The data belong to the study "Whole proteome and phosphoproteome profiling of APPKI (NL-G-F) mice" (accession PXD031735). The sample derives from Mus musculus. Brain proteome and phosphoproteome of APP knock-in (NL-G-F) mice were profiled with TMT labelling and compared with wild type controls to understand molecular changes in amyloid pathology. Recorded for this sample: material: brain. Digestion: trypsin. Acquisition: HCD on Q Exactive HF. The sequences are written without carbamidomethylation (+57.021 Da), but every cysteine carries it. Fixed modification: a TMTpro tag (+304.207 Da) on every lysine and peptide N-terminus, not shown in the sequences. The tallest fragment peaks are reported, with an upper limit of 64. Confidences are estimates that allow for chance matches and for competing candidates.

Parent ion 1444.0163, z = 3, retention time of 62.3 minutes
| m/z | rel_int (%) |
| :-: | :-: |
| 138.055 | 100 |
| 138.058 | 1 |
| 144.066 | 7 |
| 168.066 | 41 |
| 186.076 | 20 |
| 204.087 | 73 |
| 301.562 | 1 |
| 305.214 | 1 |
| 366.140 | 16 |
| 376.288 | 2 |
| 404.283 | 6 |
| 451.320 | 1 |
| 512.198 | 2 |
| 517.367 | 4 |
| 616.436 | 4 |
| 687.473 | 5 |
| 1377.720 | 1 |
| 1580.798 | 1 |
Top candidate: no reliable match
Measured neutral mass: 4329.027 Da